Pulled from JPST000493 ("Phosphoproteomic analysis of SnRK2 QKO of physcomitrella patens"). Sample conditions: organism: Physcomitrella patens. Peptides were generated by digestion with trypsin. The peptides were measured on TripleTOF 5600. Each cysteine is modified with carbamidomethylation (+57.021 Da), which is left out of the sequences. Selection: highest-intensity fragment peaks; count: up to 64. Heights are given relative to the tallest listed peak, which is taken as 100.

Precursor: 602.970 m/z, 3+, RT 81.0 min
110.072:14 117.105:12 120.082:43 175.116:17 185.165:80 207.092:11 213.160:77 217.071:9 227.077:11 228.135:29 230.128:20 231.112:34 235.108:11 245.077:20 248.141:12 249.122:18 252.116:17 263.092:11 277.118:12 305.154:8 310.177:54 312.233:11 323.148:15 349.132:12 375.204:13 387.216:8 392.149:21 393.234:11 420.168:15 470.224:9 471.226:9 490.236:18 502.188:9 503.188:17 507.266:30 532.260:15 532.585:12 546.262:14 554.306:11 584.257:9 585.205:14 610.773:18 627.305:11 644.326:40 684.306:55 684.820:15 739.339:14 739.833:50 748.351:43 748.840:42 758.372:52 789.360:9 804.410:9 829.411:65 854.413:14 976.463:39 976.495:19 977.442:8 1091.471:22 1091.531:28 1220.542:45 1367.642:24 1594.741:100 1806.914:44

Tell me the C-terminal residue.
Arginine, R.

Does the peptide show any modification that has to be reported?
No reportable modification.

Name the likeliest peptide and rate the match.
VLVQFEDFANHNAFR - 0.99

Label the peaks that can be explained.
immonium H at 110.072; immonium F at 120.082; y1 at 175.116; a2 at 185.165; b2 at 213.160; VQ internal at 228.135; ED internal at 245.077; FE-CO internal at 249.122; FE internal at 277.118; b3 at 312.233; ANH internal at 323.148; VQF internal at 375.204; y4-NH3 at 490.236; y4 at 507.266; y9²⁺ at 546.262; y10²⁺ at 610.773; y5-NH3 at 627.305; y5 at 644.326; y11²⁺ at 684.306; y12-H2O²⁺ at 739.339; y12-NH3²⁺ at 739.833; y12²⁺ at 748.351; y6 at 758.372; y13-NH3²⁺ at 789.360; y7 at 829.411; y14²⁺ at 854.413; y8 at 976.463; y10 at 1220.542; y13 at 1594.741

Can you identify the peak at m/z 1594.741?
m/z 1594.741 is due to y13, that is, the last 13 residues (VQFEDFANHNAFR), charge 1+.

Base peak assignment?
What appears at m/z 1594.741 is y13, namely the last 13 residues (VQFEDFANHNAFR), charge 1+.

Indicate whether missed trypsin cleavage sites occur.
No site was missed.